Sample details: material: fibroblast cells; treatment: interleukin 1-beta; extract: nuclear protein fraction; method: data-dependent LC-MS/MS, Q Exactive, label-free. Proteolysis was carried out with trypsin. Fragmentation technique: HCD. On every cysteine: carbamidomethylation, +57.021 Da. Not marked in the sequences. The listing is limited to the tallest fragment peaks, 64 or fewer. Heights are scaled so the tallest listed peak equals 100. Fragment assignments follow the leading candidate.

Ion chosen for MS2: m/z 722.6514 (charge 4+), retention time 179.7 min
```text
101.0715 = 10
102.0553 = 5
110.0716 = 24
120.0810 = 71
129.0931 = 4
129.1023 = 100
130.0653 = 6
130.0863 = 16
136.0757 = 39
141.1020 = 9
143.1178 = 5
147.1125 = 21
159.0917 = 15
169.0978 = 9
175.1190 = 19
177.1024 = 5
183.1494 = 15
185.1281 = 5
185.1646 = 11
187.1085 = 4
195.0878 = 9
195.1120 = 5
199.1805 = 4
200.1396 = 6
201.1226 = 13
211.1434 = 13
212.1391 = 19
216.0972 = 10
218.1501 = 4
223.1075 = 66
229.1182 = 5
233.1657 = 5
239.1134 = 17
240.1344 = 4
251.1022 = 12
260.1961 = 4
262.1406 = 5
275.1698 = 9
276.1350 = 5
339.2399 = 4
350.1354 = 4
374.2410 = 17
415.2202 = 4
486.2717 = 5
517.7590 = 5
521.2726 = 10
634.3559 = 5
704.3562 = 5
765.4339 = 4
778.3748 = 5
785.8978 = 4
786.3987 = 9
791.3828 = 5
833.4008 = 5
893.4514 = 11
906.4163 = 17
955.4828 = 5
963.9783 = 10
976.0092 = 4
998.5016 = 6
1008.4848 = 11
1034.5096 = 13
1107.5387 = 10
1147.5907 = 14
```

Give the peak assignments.
129.10 y1-H2O | 120.08 Imm-F | 147.11 y1 | 212.14 b2-CH4SO | 374.24 y4 | 906.42 y9 | 130.09 y1-NH3 | 1147.59 y11 | 1034.51 y10 | 201.12 y2-NH3 | 893.45 y17-H2O++ | 521.27 y15+++ | 275.17 y3 | 200.14 y2-H2O | 102.06 Imm-E | 791.38 y8 | 276.14 b2 | 704.36 y7 | 517.76 y10++ | 486.27 b4 | 415.22 internal SDIV | 339.24 internal PLK | 976.01 y18++ | 218.15 y2

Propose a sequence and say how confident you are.
KM[+15.9949]PLPLKLFEISDIVIKDSNTDVGAK
Probability: 0.99
Next best: none

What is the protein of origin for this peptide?
Phenylalanine--tRNA ligase beta subunit (FARSB, Q9NSD9), residues 467 to 492.

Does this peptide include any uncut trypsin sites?
The chain stayed uncut after K1, K7 and K17, which makes 3.